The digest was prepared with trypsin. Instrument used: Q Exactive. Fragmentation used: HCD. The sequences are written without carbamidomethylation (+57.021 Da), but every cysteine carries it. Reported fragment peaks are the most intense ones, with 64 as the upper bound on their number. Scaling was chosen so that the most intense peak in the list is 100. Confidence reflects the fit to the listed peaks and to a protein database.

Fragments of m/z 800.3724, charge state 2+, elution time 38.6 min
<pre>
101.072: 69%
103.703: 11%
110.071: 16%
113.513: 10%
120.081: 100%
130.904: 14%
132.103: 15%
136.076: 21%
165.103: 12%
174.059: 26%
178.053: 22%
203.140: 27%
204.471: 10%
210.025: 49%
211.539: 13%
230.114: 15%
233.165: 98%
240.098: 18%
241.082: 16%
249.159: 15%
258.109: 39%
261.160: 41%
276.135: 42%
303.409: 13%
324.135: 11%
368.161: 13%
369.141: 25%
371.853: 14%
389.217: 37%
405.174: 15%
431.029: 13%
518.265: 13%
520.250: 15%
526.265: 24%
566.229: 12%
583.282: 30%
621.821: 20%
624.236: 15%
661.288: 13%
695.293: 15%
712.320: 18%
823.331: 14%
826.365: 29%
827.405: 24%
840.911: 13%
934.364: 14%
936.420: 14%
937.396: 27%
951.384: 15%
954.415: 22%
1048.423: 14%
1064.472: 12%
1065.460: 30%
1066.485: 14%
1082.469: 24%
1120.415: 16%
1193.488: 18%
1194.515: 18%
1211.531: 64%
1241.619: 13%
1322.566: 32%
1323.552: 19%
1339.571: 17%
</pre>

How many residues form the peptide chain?
Number of residues: 14.

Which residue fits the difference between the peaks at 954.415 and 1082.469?
It works out to 128.054, which fits glutamine (Q) (residue mass 128.059).

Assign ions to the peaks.
101.072 Q immonium, 110.071 H immonium, 120.081 F immonium, 132.103 y1, 203.140 y2, 230.114 int(QE-CO), 233.165 a2, 240.098 int(QE-H2O), 258.109 int(QE), 261.160 b2, 276.135 int(FQ), 389.217 b3, 405.174 y8-NH3++, 518.265 b4, 526.265 y5, 583.282 y6, 661.288 y12-H2O++, 712.320 y7, 826.365 y8, 936.420 y9-H2O, 937.396 y9-NH3, 954.415 y9, 1064.472 y10-H2O, 1065.460 y10-NH3, 1082.469 y10, 1194.515 b10-NH3, 1211.531 b10, 1322.566 y12-NH3, 1339.571 y12

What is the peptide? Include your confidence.
1) LFQEQQNEGHGEAL [very strong]

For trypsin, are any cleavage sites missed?
There are none.

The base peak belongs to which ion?
The peak at m/z 120.081 is assigned to F immonium, which represents the immonium ion of phenylalanine.

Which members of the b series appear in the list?
b2, b3, b4 and b10.

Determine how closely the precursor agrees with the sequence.
The mass error is -1.4 ppm, as the calculated m/z is 800.3735.